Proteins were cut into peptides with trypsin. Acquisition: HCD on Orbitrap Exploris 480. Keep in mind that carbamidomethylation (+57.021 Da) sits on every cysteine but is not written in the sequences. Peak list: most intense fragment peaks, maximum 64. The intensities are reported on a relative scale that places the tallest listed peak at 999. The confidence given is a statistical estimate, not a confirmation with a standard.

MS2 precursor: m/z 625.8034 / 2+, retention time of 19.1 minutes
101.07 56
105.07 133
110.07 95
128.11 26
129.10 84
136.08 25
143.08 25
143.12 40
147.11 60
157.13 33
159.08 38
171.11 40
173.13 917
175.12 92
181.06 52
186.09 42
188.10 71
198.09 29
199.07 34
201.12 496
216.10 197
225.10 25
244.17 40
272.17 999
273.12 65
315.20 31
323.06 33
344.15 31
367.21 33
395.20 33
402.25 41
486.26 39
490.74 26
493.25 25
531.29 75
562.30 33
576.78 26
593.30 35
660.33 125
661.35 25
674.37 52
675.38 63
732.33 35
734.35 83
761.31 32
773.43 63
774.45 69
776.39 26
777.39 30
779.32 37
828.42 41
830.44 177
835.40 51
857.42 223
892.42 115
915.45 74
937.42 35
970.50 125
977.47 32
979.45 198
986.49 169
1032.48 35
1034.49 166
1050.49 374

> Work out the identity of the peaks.
272.17 (y2), 173.13 (a2), 201.12 (b2), 1050.49 (y10), 216.10 (internal ASG), 986.49 (y10-CH4SO), 892.42 (y8), 175.12 (y1), 734.35 (y6), 915.45 (y9-CH4SO), 835.40 (y7), 828.42 (y8-CH4SO), 143.12 (internal VA-CO), 171.11 (internal VA), 244.17 (a3), 159.08 (internal AS), 1032.48 (y10-H2O), 198.09 (internal ASG-H2O)

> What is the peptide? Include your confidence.
TVASGTSM(ox)LDPR (very high, 99%)

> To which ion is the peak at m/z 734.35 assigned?
The signal at m/z 734.35 is annotated y6: the last 6 residues (SMLDPR), charge 1+.

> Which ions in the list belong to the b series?
b2.

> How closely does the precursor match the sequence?
Theory gives m/z 625.8059; the error is then -4.0 ppm.